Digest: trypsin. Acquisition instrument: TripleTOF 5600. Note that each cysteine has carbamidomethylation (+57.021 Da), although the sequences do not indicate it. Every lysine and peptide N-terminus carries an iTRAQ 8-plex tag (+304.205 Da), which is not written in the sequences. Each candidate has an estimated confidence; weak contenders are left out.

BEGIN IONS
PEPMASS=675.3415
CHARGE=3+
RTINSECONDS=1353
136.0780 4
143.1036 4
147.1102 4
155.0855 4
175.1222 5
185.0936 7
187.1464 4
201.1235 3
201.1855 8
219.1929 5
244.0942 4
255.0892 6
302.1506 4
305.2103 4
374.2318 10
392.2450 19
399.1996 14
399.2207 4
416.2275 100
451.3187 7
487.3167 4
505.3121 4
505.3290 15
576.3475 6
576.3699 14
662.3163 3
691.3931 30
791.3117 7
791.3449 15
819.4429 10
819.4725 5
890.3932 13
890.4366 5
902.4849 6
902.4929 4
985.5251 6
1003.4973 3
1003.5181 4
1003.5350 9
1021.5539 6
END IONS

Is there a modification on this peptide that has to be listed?
Nope.

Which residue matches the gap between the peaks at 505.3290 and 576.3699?
Observed 71.0409, residue mass 71.0371, matched to alanine (A).

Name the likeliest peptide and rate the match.
SIADQTTLVEMDPGSR (prob. 99%)

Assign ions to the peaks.
416.2275 -> y4; 691.3931 -> b4; 392.2450 -> b1; 505.3290 -> b2; 791.3449 -> y7; 399.1996 -> y4-NH3; 576.3699 -> b3; 890.3932 -> y8; 819.4429 -> b5; 1003.5350 -> b7-H2O; 902.4849 -> b6-H2O; 1021.5539 -> b7; 175.1222 -> y1; 302.1506 -> y3-NH3; 487.3167 -> b2-H2O; 244.0942 -> internal DQ; 1003.4973 -> y9

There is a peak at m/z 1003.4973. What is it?
The identity of the m/z 1003.4973 peak is y9: the last 9 residues (LVEMDPGSR), charge 1+.

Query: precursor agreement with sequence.
The computed m/z is 675.3472; the error is therefore -8.5 ppm.

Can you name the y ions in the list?
y1, y4, y7, y8 and y9.